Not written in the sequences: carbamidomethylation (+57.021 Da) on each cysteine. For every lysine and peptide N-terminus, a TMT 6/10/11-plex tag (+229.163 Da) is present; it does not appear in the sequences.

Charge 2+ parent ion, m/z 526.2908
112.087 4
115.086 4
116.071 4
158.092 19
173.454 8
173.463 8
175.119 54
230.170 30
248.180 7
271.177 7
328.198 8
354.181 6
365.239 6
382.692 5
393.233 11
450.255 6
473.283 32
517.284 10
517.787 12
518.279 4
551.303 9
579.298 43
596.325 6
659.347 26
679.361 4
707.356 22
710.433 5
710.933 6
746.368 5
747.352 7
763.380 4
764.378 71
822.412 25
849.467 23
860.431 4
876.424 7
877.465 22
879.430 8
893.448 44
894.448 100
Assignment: YGEQGLR
Conf.: 0.99
Mods: only the fixed ones
Molecular formula: C43[13C]4H75N12[15N]O14
Monoisotopic mass: 1050.5661 Da
Precursor mass error: +0.9 ppm
Cleavages seen: 6 of 6
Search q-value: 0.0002
Protein's organism: Homo sapiens
Fragment assignments: R-NH3 immonium at 112.09 | y1-NH3 at 158.09 | y1 at 175.12 | whole tag at 230.17 | y2-NH3 at 271.18 | y3-NH3 at 328.20 | a1 at 365.24 | b1 at 393.23 | b2 at 450.26 | y4 at 473.28 | parent-H2O++ at 517.28 | parent-H2O++ isotope at 517.79 | a3 at 551.30 | b3 at 579.30 | y6 at 659.35 | a4 at 679.36 | b4 at 707.36 | b5-H2O at 746.37 | b5-NH3 at 747.35 | b5 at 764.38 | a6 at 849.47 | b6-NH3 at 860.43 | b6 at 877.47

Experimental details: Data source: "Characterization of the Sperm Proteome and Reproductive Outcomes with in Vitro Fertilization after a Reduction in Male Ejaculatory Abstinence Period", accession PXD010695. organism=Homo sapiens. Recorded for this sample: material: sperm from semen; clinical group: normal. The enzyme used for digestion was trypsin. Fragmentation was carried out by HCD, with Orbitrap Fusion as the instrument.